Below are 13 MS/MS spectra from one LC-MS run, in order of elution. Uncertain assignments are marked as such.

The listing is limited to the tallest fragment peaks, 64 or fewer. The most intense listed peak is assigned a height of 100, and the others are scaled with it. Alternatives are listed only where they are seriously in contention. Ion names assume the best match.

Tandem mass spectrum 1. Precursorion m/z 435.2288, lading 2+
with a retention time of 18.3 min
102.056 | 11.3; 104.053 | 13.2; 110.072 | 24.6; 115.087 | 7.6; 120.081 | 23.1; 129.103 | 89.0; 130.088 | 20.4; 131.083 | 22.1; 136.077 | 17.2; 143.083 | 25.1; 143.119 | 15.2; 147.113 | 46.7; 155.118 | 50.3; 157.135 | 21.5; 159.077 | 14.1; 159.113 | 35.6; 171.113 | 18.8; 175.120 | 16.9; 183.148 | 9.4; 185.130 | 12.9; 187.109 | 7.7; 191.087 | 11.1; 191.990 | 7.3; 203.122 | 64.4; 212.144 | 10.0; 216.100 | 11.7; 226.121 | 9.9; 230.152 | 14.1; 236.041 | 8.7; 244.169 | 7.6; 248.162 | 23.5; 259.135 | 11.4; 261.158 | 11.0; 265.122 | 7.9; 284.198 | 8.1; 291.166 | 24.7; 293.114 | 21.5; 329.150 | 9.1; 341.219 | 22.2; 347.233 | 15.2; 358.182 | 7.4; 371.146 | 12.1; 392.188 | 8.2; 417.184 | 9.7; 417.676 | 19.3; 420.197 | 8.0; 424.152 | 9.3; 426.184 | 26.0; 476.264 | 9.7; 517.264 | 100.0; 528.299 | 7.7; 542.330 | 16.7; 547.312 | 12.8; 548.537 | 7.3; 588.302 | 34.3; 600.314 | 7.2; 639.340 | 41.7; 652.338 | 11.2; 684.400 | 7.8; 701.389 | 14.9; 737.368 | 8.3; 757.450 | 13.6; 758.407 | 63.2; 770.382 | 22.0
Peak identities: 102.06 E immonium, 104.05 M immonium, 129.10 y1-H2O, 130.09 y1-NH3, 136.08 Y immonium, 147.11 y1, 203.12 a2, 230.15 y2-H2O, 248.16 y2, 347.23 y3, 392.19 internal YEV, 639.34 y5, 770.38 y6
Candidates, best first: {"VMYEVTK": "99%"}
Mods: none
Monoisotopic mass: 868.4364 Da
Bond coverage: 5 of 6
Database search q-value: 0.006

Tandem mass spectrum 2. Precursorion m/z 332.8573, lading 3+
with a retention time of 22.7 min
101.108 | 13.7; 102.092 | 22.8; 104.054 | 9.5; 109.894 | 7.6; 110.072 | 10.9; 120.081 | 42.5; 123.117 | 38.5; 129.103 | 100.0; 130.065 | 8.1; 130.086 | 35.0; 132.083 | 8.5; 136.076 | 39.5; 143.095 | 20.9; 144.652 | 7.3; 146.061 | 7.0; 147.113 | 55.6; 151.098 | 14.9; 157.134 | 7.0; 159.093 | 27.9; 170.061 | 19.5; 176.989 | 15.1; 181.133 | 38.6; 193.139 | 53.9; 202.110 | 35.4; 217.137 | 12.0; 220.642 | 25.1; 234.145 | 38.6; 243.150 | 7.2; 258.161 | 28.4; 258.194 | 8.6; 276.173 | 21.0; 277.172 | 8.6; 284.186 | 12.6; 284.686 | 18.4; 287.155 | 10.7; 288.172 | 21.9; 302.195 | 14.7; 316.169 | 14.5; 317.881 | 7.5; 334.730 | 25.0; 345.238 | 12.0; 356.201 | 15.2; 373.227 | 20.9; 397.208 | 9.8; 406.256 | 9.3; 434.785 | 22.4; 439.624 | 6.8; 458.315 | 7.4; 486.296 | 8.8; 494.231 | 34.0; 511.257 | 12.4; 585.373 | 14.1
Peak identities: 101.11 a1, 120.08 F immonium, 129.10 y1-H2O, 130.09 y1-NH3, 136.08 Y immonium, 147.11 y1, 234.15 y2, 258.16 b2-H2O, 276.17 b2, 356.20 b3-NH3, 373.23 b3, 397.21 y3, 494.23 y4-NH3, 511.26 y4
Candidates, best first: {"KFPLNYSK": "99%"}
Mods: none
Monoisotopic mass: 995.5440 Da
Bond coverage: 6 of 7
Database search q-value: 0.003

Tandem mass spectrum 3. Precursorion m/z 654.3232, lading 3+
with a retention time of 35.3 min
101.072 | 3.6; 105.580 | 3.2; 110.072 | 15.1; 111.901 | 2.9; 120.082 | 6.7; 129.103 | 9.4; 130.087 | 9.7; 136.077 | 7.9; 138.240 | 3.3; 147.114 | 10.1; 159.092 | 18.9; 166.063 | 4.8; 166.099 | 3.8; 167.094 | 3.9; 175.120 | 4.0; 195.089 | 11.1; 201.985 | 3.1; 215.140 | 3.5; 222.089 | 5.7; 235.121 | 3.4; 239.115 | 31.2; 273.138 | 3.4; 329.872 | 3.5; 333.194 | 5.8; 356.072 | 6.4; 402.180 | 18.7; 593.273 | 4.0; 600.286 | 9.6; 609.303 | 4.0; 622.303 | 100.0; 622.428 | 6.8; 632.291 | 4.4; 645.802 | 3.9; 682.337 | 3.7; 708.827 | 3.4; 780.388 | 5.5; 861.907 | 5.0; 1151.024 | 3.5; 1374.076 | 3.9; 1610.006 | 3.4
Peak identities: 101.07 Q immonium, 110.07 H immonium, 120.08 F immonium, 129.10 y1-H2O, 130.09 y1-NH3, 136.08 Y immonium, 147.11 y1, 159.09 W immonium, 215.14 internal TI, 239.12 b2, 333.19 y2, 402.18 b3, 600.29 y10-NH3 2+, 682.34 y11 2+, 780.39 y13 2+, 861.91 y14 2+
Candidates, best first: {"THYPVFHQM[Oxidation]EGATIWK": "90%"}
Mods: oxidation on M9
Monoisotopic mass: 1959.9302 Da
Bond coverage: 5 of 15
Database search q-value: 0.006

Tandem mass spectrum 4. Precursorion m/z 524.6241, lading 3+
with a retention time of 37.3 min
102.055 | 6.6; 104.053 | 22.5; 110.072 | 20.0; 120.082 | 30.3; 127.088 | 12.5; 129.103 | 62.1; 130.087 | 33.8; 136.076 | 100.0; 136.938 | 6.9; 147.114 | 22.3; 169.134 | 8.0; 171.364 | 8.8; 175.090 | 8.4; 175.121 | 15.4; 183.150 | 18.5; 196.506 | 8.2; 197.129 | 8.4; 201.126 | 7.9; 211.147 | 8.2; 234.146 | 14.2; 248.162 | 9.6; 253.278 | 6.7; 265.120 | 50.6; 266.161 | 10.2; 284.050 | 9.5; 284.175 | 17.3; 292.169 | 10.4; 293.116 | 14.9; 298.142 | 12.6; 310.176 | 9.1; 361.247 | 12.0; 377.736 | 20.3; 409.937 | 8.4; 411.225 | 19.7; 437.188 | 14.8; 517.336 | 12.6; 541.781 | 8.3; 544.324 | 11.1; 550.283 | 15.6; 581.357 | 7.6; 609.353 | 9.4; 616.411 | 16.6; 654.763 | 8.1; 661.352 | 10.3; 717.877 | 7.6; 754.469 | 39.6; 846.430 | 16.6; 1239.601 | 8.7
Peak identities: 104.05 M immonium, 129.10 y1-H2O, 130.09 y1-NH3, 136.08 Y immonium, 147.11 y1, 248.16 y2, 292.17 b2, 361.25 y3, 517.34 y5, 616.41 y6
Candidates, best first: {"KYPLSM[Oxidation]GYVGVITK": "90%"}
Mods: oxidation on M6
Monoisotopic mass: 1570.8429 Da
Bond coverage: 6 of 13
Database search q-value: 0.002

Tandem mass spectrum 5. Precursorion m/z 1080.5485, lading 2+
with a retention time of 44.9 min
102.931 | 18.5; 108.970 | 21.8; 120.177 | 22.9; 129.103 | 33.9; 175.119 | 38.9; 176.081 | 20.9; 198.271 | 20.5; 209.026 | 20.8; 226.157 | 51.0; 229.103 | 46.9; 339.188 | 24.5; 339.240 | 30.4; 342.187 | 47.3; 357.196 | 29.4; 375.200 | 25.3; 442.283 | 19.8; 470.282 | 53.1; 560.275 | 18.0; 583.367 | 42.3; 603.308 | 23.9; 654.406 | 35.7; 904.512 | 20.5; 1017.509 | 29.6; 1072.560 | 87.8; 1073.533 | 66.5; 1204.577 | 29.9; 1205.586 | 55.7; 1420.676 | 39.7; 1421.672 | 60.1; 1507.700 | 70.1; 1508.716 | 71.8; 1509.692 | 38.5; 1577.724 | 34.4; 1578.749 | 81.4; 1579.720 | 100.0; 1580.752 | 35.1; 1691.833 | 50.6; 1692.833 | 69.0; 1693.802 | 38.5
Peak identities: 175.12 y1, 226.16 b2, 339.19 b3-H2O, 342.19 internal PMI, 357.20 b3, 375.20 y3, 470.28 b4, 583.37 b5, 603.31 y5, 654.41 b6, 1204.58 y11, 1577.72 y15
Candidates, best first: {"KPMIIASSQGGMNIEEVAER": "85%", "something unlisted": "15%"}
Mods: none
Monoisotopic mass: 2159.0715 Da
Bond coverage: 9 of 19
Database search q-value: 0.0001

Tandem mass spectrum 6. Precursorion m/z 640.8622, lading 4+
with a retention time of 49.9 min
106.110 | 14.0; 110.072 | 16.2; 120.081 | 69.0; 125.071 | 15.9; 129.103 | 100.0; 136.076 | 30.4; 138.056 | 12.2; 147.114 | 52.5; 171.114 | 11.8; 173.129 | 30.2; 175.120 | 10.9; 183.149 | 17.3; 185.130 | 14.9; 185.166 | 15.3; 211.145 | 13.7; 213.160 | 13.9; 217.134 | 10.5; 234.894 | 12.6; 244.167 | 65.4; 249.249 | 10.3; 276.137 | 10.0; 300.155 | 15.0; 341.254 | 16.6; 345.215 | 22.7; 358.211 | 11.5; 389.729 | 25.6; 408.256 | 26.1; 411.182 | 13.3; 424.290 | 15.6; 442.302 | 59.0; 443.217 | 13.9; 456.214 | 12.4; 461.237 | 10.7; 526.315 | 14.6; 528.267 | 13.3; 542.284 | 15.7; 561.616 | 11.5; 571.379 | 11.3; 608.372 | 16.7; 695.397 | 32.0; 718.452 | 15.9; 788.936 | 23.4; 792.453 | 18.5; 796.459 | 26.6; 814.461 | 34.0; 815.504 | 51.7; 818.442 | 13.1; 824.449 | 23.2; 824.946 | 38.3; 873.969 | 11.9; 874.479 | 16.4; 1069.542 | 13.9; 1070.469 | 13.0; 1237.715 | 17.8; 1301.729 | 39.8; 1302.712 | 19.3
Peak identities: 120.08 F immonium, 129.10 y1-H2O, 147.11 y1, 171.11 internal VA, 185.17 internal VI-CO, 211.15 b2-NH3, 213.16 internal VI, 244.17 y2, 276.14 internal M[Oxidation]K, 341.25 b3, 345.22 y3, 358.21 internal LPF, 408.26 y7 2+, 424.29 b4-H2O, 442.30 b4, 571.38 y5, 608.37 b6-H2O, 695.40 b7-H2O, 718.45 y6, 788.94 y13 2+, 792.45 y14-CH4SO 2+, 796.46 b8-H2O, 814.46 b8, 815.50 y7, 824.45 y14 2+, 824.95 y14 2+ iso1, 873.97 y15 2+, 1237.72 y11-CH4SO, 1301.73 y11
Candidates, best first: {"KVITPSSTVAM[Oxidation]KPM[Oxidation]ELPFIITPK": "99%"}
Mods: oxidation on M11 and oxidation on M14
Monoisotopic mass: 2559.4056 Da
Bond coverage: 12 of 22
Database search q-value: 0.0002

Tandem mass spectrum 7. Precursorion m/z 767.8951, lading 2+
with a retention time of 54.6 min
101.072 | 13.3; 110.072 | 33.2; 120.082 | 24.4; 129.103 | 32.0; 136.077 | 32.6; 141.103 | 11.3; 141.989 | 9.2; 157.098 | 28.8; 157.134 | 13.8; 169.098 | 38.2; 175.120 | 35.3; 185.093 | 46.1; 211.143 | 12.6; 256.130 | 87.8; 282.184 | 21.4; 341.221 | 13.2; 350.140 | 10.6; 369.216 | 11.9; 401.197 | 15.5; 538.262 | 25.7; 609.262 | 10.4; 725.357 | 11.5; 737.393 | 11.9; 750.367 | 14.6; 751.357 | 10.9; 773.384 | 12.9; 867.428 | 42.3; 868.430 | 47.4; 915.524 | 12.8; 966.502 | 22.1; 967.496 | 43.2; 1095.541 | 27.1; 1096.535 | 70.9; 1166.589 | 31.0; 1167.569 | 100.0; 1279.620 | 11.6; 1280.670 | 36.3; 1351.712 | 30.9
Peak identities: 136.08 Y immonium, 157.10 a2, 175.12 y1, 185.09 b2, 256.13 b3, 282.18 internal PAL, 341.22 a4, 350.14 internal DAY, 369.22 b4, 538.26 y4, 867.43 y7, 966.50 y8, 1095.54 y9, 1166.59 y10
Candidates, best first: {"SPALAEVTLDAYER": "99%"}
Mods: none
Monoisotopic mass: 1533.7675 Da
Bond coverage: 8 of 13
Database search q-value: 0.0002

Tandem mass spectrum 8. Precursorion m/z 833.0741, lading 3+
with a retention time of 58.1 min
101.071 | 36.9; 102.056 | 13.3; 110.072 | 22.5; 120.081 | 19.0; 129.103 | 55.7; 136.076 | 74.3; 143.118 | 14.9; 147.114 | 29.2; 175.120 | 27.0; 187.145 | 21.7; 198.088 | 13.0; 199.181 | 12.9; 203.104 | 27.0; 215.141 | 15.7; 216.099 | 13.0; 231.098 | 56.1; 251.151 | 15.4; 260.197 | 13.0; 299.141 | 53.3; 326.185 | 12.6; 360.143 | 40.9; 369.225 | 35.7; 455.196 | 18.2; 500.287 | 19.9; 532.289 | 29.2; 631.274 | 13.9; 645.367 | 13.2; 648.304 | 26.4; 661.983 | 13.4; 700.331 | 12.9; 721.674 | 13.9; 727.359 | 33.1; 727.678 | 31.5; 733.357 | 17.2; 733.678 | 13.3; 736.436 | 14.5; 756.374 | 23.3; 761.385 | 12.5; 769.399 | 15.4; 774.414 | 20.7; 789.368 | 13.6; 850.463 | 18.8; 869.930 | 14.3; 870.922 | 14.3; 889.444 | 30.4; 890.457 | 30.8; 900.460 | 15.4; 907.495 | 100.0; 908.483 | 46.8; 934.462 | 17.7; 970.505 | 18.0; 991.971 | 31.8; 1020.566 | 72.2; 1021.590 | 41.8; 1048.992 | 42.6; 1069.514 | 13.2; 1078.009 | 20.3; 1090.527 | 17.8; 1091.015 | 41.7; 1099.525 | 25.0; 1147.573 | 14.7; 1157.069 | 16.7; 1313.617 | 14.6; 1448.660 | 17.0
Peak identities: 102.06 E immonium, 136.08 Y immonium, 175.12 y1, 203.10 a2, 231.10 b2, 360.14 b3, 369.23 y3, 532.29 y4, 756.37 y19 3+, 774.41 y6, 889.44 y7, 1448.66 y12
Candidates, best first: {"TEEIYATLKDESDIDEIYPPR": "90%"}
Mods: none
Monoisotopic mass: 2496.1908 Da
Bond coverage: 8 of 20
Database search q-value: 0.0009

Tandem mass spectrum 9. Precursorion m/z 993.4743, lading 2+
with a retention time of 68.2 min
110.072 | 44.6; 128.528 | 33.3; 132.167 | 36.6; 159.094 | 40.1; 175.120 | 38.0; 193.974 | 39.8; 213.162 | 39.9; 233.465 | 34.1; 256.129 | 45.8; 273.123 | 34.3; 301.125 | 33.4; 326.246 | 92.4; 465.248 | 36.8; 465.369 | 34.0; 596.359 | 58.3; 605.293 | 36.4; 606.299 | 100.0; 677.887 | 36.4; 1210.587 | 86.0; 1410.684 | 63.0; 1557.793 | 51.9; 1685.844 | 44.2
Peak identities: 159.09 W immonium, 175.12 y1, 301.13 b2, 1210.59 y10, 1410.68 y12, 1557.79 y13, 1685.84 y14
Candidates, best first: {"WNQFSIFQNDETTLSR": "90%"}
Mods: none
Monoisotopic mass: 1984.9279 Da
Bond coverage: 5 of 15
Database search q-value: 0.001

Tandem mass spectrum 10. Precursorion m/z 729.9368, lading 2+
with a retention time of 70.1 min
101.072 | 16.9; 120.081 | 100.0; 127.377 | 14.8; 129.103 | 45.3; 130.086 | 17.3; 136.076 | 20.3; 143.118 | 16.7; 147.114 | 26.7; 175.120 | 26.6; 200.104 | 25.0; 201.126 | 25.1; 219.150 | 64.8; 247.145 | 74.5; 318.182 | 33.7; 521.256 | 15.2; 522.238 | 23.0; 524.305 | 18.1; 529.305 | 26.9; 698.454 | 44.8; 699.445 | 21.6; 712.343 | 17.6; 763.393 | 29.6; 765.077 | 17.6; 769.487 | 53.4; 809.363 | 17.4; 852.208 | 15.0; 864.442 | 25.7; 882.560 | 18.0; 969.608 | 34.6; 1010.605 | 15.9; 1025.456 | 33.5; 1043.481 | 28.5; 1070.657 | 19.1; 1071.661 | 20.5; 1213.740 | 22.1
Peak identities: 120.08 F immonium, 129.10 y1-H2O, 130.09 y1-NH3, 147.11 y1, 201.13 internal SI, 219.15 a2, 247.15 b2, 318.18 b3, 698.45 y6, 769.49 y7, 882.56 y8, 969.61 y9, 1070.66 y10, 1071.66 y10 iso1
Candidates, best first: {"VFAATSIAPLELVK": "99%"}
Mods: none
Monoisotopic mass: 1457.8494 Da
Bond coverage: 8 of 13
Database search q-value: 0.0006

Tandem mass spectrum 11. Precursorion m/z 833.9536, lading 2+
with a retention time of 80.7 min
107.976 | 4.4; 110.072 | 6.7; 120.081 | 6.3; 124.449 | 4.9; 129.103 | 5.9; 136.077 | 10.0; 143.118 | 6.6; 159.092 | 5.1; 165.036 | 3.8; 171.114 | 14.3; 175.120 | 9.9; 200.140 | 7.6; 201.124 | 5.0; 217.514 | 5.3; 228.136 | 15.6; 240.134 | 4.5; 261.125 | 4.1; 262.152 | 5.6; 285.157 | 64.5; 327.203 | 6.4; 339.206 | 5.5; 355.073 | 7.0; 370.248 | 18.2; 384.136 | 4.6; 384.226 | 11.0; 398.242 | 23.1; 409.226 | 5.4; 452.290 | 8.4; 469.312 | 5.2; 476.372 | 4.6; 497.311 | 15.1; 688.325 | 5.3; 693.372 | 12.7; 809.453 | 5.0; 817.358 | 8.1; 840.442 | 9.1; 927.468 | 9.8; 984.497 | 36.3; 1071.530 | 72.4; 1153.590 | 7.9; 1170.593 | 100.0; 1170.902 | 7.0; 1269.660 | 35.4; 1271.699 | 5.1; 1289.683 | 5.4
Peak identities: 120.08 F immonium, 143.12 a2, 171.11 b2, 175.12 y1, 200.14 internal IN-CO, 228.14 internal IN, 262.15 y2, 285.16 b3, 327.20 internal NLV, 370.25 a4, 398.24 b4, 409.23 y3, 497.31 b5, 693.37 y6, 809.45 b9-H2O, 840.44 y7, 927.47 y8, 984.50 y9, 1071.53 y10, 1170.59 y11, 1269.66 y12
Candidates, best first: {"GINLVVSGSFGNIFSR": "99%"}
Mods: none
Monoisotopic mass: 1665.8839 Da
Bond coverage: 12 of 15
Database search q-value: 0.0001

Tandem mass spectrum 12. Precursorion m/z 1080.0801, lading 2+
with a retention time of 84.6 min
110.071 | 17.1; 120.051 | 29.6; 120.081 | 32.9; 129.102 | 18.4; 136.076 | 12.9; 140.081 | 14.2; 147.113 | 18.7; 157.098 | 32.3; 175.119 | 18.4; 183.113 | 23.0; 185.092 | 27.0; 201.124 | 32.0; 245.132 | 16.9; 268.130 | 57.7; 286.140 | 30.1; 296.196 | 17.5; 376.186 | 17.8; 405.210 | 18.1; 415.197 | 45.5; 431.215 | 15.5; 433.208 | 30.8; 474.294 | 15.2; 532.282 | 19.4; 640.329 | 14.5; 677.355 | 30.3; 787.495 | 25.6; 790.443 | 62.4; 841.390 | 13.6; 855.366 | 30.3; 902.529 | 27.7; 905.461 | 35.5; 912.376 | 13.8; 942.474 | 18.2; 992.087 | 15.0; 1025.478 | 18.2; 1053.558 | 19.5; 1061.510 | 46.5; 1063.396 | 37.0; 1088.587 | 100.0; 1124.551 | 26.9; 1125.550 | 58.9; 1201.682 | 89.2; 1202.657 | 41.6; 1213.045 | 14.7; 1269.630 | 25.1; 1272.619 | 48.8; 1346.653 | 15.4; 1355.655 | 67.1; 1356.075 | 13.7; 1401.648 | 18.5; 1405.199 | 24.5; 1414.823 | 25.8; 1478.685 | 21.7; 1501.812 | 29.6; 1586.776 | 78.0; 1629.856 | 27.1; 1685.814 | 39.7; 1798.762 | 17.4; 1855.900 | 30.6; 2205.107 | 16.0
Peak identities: 129.10 y1-H2O, 147.11 y1, 183.11 b2-H2O, 201.12 b2, 296.20 b3-H2O, 431.22 internal TLTD, 474.29 y4, 640.33 b7-H2O, 787.50 y7, 902.53 y8, 1053.56 b11-H2O, 1088.59 y10, 1201.68 y11, 1501.81 y14, 1629.86 y16
Candidates, best first: {"VTLTDGASNVIGEDSLLDVLK": "90%"}
Mods: none
Monoisotopic mass: 2158.1369 Da
Bond coverage: 9 of 20
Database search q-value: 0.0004

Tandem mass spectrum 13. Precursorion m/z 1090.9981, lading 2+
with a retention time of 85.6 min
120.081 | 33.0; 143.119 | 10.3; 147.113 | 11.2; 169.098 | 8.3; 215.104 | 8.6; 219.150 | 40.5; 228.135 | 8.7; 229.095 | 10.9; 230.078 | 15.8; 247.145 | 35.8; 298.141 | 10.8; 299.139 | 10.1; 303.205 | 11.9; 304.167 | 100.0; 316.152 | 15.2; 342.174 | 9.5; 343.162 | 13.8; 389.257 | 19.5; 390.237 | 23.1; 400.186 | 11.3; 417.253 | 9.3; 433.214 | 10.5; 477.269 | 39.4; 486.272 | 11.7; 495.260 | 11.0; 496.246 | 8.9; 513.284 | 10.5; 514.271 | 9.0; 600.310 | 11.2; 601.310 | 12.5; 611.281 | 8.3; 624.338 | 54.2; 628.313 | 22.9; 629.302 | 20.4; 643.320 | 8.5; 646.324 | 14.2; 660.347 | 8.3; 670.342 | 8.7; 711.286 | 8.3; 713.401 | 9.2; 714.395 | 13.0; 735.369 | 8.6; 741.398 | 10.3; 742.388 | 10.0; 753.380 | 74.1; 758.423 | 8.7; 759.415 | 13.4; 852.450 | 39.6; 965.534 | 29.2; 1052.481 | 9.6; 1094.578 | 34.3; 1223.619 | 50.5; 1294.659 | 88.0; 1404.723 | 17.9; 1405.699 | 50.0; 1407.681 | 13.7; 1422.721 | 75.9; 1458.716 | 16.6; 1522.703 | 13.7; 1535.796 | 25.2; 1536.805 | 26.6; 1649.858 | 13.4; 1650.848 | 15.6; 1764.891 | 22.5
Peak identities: 215.10 b2, 298.14 b3-H2O, 316.15 b3, 711.29 y5, 1052.48 y8, 1522.70 y12
Candidates, best first: {"VDTIDDPEMLELVEM[Oxidation]EMR": "55%", "VDTIDDPEMLELVEMEM[Oxidation]R": "35%"}
Same sequence; the site is what is uncertain.

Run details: Sample organism: Saccharomyces cerevisiae. Sample conditions: material: mitochondria; genotype: wild type; method: Orbitrap Exploris 480, DDA positive mode. The digest was prepared with trypsin. Acquired with HCD fragmentation.